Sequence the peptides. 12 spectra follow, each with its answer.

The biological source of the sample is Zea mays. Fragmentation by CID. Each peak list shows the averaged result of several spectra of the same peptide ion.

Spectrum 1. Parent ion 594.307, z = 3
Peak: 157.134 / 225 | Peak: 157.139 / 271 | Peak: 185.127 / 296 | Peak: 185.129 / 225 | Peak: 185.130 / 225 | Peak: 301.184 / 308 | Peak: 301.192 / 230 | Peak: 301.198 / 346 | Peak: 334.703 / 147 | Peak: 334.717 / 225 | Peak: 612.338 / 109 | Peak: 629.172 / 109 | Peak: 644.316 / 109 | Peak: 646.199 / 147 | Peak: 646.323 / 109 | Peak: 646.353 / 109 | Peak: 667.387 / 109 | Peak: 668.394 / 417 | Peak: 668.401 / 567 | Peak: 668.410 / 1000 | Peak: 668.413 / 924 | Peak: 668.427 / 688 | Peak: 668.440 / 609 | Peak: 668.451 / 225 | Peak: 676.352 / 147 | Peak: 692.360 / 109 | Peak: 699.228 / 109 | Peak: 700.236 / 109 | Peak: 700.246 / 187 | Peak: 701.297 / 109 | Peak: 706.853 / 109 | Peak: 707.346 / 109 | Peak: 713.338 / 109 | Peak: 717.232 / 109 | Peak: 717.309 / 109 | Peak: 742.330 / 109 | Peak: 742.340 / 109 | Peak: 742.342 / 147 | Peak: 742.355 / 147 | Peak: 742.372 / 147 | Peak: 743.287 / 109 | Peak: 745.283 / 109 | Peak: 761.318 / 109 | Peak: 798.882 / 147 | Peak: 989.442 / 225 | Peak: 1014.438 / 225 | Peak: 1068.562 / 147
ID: ALLADNDGDEVPAAKPGK (high)
Annotation: y7 668.410; y3 301.184; a2 157.134; b2 185.129; b10 1014.438; y7^2 334.703; y15^2 742.355; y16^2 798.882; y11 1068.562; y14^2 706.853; y14^2+i 707.346; b7 713.338

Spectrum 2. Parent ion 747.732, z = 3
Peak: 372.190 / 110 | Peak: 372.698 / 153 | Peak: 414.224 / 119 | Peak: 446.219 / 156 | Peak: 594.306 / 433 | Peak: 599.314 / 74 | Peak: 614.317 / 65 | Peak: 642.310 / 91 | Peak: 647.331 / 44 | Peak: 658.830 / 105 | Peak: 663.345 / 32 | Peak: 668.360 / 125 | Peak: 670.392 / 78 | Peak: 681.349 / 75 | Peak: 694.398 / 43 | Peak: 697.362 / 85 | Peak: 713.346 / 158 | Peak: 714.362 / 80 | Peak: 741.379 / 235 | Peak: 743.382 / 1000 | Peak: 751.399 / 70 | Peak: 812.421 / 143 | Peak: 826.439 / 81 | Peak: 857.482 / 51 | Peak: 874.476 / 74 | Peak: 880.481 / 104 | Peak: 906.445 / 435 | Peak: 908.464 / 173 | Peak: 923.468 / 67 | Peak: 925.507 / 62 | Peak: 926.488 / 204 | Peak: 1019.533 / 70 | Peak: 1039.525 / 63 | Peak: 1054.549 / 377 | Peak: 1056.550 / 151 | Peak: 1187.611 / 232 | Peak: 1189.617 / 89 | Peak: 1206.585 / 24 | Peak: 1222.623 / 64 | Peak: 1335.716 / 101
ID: DLINWVALEPAIYPSIPSDK (high)
Annotation: y7 743.382; y8 906.445; y11^2 594.306; b9 1054.549; b6 741.379; y11 1187.611; b8-NH3 908.464; y4 446.219; b7 812.421; y7^2 372.190; y12^2 658.830; b12 1335.716; b5 642.310; y9 1019.533; a5 614.317; b11 1222.623; b8 925.507

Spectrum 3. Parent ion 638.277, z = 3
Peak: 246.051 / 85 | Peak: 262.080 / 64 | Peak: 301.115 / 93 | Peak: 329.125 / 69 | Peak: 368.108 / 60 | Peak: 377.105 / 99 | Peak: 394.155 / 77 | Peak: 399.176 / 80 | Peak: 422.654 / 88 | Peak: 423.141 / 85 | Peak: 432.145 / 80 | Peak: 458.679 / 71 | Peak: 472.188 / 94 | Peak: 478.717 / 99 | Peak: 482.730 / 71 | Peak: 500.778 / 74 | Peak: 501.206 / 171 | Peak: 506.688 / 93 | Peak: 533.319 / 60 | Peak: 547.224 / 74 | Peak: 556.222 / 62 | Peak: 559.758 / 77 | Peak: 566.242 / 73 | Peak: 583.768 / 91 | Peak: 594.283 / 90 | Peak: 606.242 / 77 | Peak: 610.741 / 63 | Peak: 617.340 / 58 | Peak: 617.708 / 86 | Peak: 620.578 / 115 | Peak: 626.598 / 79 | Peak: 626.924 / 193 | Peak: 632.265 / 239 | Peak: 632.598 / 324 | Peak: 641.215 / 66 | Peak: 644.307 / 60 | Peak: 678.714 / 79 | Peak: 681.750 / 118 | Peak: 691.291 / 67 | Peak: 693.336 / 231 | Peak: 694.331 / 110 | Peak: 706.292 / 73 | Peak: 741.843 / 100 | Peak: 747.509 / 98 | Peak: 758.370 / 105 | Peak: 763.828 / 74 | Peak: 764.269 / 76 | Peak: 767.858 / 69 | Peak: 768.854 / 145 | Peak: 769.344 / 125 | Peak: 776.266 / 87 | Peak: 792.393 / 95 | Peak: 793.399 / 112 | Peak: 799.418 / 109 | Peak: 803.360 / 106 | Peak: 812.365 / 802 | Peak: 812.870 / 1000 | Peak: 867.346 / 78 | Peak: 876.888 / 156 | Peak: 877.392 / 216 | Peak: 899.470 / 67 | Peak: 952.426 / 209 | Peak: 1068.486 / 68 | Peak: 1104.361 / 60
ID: C(cam)ESGGFHSVC(cam)VC(cam)ILC(cam)K (high)
Annotation: y14^2+i 812.870; y14^2 812.365; p-NH3^3 632.598; p-H2O^3 632.265; y5 693.336; y15^2+i 877.392; y7 952.426; y15^2 876.888; y13^2 768.854; y13^2+i 769.344; b12-H2O^2 681.750; y5+i 694.331; y14-H2O^2 803.360; b3 377.105; y6 792.393; b9-H2O^2 472.188; b8-H2O^2 422.654; internal-GGFH 399.176; internal-C(cam)ILC(cam) 547.224; a2 262.080; b11^2 610.741; y4 533.319

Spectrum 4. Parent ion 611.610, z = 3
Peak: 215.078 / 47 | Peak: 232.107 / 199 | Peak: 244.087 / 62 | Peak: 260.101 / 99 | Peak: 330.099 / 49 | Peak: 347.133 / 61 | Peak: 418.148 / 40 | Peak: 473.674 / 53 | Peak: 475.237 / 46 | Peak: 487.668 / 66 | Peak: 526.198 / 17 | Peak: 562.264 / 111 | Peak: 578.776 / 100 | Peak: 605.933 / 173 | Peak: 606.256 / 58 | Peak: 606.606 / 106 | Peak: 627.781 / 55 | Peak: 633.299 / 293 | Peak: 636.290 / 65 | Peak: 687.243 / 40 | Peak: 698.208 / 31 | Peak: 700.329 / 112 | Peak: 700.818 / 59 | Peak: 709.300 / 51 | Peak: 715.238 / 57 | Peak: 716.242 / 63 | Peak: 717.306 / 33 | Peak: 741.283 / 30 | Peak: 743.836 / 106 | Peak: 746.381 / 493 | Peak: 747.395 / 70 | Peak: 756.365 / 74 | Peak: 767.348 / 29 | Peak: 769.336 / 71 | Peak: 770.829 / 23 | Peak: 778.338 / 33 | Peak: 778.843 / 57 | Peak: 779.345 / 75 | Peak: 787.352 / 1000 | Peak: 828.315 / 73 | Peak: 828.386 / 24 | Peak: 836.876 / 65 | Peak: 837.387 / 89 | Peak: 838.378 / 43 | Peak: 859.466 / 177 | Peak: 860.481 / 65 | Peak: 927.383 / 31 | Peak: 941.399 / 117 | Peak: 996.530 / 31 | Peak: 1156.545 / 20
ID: C(cam)VSSQDC(cam)HLIASYHR (very high)
Annotation: y13^2 787.352; y6 746.381; y5 633.299; a2 232.107; y7 859.466; p-NH3^3 605.933; y11^2 700.329; y4 562.264; y12^2 743.836; y9^2 578.776; b2 260.101; y14^2+i 837.387; y13-NH3^2+i 779.345; y6+i 747.395; b8^2 487.668; y14^2 836.876; y7+i 860.481; internal-QD 244.087; b3 347.133; y13-NH3^2 778.843; y10-NH3^2 627.781; y3 475.237; internal-SSQD 418.148; y13-H2O^2 778.338; y8 996.530; y14-NH3^2 828.386; y9 1156.545; internal-DC(cam)HL 526.198

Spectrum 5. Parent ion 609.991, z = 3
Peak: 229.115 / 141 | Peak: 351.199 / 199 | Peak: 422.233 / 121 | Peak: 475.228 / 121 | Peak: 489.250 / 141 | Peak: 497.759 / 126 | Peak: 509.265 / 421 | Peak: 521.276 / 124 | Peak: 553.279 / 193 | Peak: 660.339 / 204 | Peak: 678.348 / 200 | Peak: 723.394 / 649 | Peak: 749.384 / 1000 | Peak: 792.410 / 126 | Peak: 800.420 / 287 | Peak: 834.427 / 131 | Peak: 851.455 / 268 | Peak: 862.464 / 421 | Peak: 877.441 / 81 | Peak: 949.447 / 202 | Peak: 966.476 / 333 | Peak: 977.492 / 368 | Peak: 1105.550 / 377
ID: DLALHQAIDQITSAFGK (very high)
Annotation: b7 749.384; y7 723.394; b8 862.464; y5 509.265; b10 1105.550; b9 977.492; y9 966.476; y15^2 800.420; y8 851.455; b12^2 660.339; y9-NH3 949.447; b6 678.348; y3 351.199; b10^2 553.279; b9^2 489.250; b2 229.115; y8-NH3 834.427; y4 422.233; y9-NH3^2 475.228

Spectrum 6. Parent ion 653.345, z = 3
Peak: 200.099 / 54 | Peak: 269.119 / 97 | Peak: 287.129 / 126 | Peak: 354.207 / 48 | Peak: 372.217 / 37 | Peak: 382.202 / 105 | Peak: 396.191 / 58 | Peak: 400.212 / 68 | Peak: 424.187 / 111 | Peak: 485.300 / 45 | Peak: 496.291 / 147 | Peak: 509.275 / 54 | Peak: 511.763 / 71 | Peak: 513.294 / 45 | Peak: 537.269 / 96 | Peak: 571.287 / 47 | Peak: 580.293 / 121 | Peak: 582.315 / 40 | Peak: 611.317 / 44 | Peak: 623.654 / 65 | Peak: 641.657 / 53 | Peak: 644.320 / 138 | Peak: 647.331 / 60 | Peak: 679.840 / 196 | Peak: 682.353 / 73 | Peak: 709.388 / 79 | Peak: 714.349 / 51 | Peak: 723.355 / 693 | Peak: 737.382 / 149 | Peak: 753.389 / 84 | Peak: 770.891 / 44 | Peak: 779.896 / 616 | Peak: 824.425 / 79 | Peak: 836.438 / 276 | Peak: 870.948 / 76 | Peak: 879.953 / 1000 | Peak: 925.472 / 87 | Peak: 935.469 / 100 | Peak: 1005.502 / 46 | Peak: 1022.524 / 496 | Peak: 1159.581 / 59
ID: AQSLLSAGAHPTAAADALHR (very high)
Annotation: y18^2 879.953; y15^2 723.355; y16^2 779.896; y10 1022.524; y17^2 836.438; y14^2 679.840; y4 496.291; y13^2 644.320; b3 287.129; y11^2 580.293; b4-H2O 382.202; y19-NH3^2 935.469; b3-H2O 269.119; y9 925.472; y7 753.389; y8 824.425; y18-H2O^2 870.948; y6 682.353; y10^2 511.763; b4 400.212; p-H2O^3 647.331; y11 1159.581; b2 200.099; y15-H2O^2 714.349; y11-H2O^2 571.287; y10-NH3 1005.502; a5 485.300; b5 513.294; y16-H2O^2 770.891; y5 611.317; b6-H2O 582.315; a4 372.217

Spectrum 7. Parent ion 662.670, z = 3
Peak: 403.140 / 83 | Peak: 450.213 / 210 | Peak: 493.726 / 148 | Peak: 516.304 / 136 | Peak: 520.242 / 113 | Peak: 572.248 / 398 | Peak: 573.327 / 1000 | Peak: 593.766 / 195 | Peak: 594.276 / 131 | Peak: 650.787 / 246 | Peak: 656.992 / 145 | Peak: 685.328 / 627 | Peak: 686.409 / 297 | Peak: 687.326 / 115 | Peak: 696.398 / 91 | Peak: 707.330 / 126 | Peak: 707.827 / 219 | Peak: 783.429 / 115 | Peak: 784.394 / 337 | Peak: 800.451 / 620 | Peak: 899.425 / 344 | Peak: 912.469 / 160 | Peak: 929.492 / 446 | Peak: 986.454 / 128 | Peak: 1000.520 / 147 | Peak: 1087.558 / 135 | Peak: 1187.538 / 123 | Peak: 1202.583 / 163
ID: C(cam)KPDAIVDSAENLGEVLR (very high)
Annotation: y5 573.327; b6 685.328; y7 800.451; y8 929.492; b5 572.248; b8 899.425; b7 784.394; y6 686.409; b12^2 650.787; b8^2 450.213; b11^2 593.766; y11 1202.583; y8-NH3 912.469; b9^2 493.726; y9 1000.520; p-NH3^3 656.992; y4 516.304; y10 1087.558; b11^2+i 594.276; b9 986.454; b13^2 707.330; y7-NH3 783.429; b10-H2O^2 520.242; internal-DSAE 403.140

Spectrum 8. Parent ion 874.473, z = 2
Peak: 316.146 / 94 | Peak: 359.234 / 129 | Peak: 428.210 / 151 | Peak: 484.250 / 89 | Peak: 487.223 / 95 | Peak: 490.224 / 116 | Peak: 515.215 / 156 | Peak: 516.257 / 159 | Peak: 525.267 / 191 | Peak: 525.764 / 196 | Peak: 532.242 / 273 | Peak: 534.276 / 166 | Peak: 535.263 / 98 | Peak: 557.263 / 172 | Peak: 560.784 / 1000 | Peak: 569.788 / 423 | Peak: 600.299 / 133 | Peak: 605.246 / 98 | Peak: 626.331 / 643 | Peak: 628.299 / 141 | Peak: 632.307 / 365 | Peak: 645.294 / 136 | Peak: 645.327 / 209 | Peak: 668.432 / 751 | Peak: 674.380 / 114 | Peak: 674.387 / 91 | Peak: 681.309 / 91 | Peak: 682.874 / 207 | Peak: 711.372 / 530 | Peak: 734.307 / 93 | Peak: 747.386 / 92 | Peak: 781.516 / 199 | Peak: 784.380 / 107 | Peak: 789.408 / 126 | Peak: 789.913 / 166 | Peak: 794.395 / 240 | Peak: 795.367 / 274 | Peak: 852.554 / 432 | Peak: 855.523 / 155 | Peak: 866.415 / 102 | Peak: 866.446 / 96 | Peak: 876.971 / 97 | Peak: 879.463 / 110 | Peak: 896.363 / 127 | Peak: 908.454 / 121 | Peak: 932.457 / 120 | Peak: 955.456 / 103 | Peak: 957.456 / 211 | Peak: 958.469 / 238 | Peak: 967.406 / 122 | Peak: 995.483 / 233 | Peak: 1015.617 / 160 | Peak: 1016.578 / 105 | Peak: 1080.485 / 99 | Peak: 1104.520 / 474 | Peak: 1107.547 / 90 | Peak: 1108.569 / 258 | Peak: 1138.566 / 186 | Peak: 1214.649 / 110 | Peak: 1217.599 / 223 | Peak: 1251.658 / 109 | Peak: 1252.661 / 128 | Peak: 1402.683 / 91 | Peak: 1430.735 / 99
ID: AVFGDDQYALPVLIAR (very high)
Annotation: y6 668.432; y8 852.554; y7 781.516; y14^2+i 789.913; y9 1015.617; y3 359.234; b8 896.363; y14^2 789.408; b9 967.406; b5 490.224; y13 1430.735; b10 1080.485; b6 605.246

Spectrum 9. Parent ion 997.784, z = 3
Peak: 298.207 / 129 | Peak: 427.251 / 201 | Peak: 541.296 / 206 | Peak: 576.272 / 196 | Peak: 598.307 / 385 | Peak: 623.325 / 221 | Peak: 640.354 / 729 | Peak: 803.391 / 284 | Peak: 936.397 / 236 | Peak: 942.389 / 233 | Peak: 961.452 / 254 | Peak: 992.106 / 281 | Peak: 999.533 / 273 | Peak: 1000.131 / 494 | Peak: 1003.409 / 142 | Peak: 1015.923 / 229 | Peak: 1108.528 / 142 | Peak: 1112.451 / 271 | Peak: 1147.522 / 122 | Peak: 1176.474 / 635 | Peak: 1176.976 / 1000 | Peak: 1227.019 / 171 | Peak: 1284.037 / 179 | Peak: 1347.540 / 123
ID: ALLENVGASMC(cam)PDHSDWFGTGGLDAQSR (high)
Annotation: y22^2+i 1176.976; b6 640.354; y22^2 1176.474; y8 803.391; p-NH3^3 992.106; y20^2 1112.451; y10 961.452; y26^3 936.397; b17^2 942.389; b18^2 1015.923; b6-NH3 623.325; b5 541.296; b4 427.251; y5 576.272; y11 1108.528; y18^2 1003.409; b3 298.207; y25^2 1347.540

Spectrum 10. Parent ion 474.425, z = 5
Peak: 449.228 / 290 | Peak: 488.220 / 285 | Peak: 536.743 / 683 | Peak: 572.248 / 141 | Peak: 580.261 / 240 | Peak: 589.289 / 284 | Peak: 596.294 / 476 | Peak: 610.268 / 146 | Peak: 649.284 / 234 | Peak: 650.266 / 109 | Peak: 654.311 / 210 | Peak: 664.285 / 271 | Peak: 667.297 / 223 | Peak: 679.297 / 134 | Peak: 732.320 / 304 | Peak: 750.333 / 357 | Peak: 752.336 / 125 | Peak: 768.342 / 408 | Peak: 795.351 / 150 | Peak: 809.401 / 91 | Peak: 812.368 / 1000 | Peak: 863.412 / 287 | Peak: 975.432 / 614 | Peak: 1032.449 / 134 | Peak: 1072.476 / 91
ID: AEEHLSTLQADTPYSEFHHR (high)
Annotation: y6 812.368; y8^2 536.743; y7 975.432; y4 596.294; b7 768.342; b7-H2O 750.333; y3 449.228; b8-H2O 863.412; y7^2 488.220; b5 580.261; b6-H2O 649.284; b6 667.297; y6-NH3 795.351; y8 1072.476

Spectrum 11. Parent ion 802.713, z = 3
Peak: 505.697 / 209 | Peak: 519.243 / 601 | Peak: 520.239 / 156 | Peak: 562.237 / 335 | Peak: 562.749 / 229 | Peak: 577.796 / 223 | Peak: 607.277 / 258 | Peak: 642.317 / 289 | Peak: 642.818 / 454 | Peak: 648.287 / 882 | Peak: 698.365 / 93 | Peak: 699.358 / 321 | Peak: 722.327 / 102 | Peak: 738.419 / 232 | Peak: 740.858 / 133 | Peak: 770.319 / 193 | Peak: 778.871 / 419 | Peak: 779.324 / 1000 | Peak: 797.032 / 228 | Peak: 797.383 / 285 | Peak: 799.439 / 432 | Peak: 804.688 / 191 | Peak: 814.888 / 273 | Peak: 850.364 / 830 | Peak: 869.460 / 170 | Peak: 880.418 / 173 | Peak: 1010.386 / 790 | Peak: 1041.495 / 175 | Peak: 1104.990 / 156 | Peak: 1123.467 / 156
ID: AKPLAAWMN(deam)GLEIC(cam)AMEADTGR (high)
Annotation: y7 779.324; y6 648.287; y8 850.364; y9 1010.386; y5 519.243; b12^2+i 642.818; b14^2 778.871; y10^2 562.237; b12^2 642.317; b7 738.419; y10^2+i 562.749; p-NH3^3 797.032; b11^2 577.796; y9^2 505.697; b10 1041.495; b8 869.460; y5+i 520.239; y10 1123.467

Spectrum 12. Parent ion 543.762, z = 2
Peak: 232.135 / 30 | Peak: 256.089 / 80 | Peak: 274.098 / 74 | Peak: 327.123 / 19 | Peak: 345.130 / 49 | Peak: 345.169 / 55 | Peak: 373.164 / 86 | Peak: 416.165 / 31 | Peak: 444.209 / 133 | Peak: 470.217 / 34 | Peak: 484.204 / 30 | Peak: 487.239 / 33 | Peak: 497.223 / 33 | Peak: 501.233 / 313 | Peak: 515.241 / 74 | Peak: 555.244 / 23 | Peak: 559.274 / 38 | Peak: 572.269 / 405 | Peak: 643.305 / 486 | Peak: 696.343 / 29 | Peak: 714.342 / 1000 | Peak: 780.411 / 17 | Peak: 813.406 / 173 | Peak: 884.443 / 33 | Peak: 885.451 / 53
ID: DSAVAAAGPDGR (very high)
Annotation: y8 714.342; b8 643.305; y6 572.269; y5 501.233; y9 813.406; b5 444.209; b4 373.164; b3-H2O 256.089; b3 274.098; b6 515.241; a4 345.169; y10 884.443; b6-H2O 497.223; a6 487.239; y5-NH3 484.204; y2 232.135; y8-H2O 696.343; y6-NH3 555.244; internal-GPDG 327.123